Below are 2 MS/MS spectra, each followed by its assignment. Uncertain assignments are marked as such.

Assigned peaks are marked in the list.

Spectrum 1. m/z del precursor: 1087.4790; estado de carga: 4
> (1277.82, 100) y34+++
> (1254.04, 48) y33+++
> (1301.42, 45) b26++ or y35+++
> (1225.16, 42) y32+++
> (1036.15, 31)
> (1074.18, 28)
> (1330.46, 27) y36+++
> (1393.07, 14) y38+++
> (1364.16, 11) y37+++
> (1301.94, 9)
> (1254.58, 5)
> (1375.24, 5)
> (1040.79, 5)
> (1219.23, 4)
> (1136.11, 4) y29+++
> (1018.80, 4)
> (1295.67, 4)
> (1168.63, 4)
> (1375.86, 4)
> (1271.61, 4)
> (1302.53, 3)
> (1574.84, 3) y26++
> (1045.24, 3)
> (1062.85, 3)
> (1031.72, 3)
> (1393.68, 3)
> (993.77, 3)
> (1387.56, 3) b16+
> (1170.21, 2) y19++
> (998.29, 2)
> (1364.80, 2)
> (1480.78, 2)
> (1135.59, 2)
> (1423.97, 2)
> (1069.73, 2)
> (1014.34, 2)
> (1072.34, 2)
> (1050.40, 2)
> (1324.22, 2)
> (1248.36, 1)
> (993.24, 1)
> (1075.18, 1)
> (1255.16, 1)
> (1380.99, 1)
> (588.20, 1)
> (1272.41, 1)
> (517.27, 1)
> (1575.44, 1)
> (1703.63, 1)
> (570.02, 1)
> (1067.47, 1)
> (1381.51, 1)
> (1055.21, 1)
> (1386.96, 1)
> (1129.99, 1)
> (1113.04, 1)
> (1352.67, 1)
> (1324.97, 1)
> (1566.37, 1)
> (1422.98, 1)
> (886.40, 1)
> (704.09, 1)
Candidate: GISTSAASPAVGTVGMDM[+15.9949]DEDDDFSKWNFYYSPQSSPDKK [moderate]; or GISTSAASPAVGTVGM[+15.9949]DMDEDDDFSKWNFYYSPQSSPDKK [very low]
Species: Homo sapiens; Precursor neutral mass: 4345.887 Da

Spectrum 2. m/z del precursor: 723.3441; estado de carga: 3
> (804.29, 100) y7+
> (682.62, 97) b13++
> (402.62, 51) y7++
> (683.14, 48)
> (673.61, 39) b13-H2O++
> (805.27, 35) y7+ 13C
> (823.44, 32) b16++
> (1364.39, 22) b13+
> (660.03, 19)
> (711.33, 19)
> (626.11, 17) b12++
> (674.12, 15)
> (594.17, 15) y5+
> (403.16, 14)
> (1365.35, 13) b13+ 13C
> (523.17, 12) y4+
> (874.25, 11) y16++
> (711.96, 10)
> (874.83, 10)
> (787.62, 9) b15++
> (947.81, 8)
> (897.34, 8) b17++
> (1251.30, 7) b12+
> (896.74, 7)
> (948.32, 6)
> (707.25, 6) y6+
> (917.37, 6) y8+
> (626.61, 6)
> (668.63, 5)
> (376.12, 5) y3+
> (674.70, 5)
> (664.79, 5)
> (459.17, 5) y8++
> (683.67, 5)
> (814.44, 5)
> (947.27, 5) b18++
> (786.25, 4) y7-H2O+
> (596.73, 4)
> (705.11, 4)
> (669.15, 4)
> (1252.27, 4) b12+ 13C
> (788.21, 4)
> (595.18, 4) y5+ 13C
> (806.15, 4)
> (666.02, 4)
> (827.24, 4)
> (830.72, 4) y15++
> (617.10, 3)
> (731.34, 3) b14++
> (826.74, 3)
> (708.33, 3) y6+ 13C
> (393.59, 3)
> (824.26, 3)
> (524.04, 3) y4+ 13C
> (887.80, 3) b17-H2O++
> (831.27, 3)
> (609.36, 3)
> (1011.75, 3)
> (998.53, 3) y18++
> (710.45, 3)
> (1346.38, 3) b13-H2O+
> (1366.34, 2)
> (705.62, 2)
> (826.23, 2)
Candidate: GDTFSCM[+15.9949]VGHEALPLAFTQK [very high]
Monoisotopic mass: 2167.0078 Da; Error: +1.2 ppm; Species: Homo sapiens; Precursor neutral mass: 2167.010 Da; Order taken from the database: G1-D2, T3-F4, C6-A12, Q19-K20

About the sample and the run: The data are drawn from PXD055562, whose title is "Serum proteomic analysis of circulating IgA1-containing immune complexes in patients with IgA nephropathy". Source organism: Homo sapiens. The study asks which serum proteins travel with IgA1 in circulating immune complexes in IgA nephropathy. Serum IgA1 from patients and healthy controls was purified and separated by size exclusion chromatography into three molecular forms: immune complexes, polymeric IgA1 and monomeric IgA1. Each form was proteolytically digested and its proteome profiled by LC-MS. The sample was digested using trypsin. For these measurements the instrument was LTQ Orbitrap Velos. Fragment m/z values are accurate only to about 0.5.